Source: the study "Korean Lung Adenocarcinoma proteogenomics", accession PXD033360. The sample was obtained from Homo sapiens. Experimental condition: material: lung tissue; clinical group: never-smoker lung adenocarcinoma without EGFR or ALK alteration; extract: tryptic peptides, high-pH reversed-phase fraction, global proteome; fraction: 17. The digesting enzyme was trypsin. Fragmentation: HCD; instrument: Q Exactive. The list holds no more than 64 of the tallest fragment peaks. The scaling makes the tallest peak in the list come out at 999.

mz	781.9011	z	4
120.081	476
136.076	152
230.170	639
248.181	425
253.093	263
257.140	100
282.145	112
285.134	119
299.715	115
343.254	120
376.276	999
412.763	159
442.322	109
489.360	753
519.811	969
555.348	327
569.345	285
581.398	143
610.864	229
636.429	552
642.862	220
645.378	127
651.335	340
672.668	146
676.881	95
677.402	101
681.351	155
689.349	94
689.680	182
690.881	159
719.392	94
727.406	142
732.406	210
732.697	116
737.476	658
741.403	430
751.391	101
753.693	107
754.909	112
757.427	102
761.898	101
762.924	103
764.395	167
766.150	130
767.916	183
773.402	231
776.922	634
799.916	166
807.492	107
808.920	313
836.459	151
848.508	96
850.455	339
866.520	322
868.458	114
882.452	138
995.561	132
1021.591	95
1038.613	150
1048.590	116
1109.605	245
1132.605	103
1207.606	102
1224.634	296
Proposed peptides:
- [+229.1629]-LVRPEVDVM[+15.9949]C[+57.0215]TAFHDNEETFLK[+229.1629] (0.99)
Modified residues: a TMT 6/10/11-plex tag on the N-terminus, oxidation on M9, carbamidomethylation on C10 and a TMT 6/10/11-plex tag on K22 | Monoisotopic mass: 3123.5775 Da | Source protein: Albumin (ALB, P02768) | Position in protein: 139-160 | Taxon: Homo sapiens | Observed mass: 3123.575 Da
Fragment ions:
  120.081 imm(F)
  230.170 intact tag
  253.093 internal HD
  257.140 internal FH-CO
  285.134 internal FH
  299.715 b3++
  343.254 b1
  376.276 y1
  412.763 b5++
  442.322 b2
  489.360 y2
  519.811 b7++
  569.345 b8++
  581.398 b3-NH3
  636.429 y3
  642.862 b9++
  672.668 b15+++
  681.351 y9++
  737.476 y4
  753.693 b17+++
  764.395 b11-H2O++
  773.402 b11++
  799.916 b12-H2O++
  807.492 b5-NH3
  808.920 b12++
  848.508 y5-H2O
  866.520 y5
  882.452 b13++
  995.561 y6
  1021.591 b7-NH3
  1038.613 b7
  1109.605 y7
  1207.606 y8-NH3
  1224.634 y8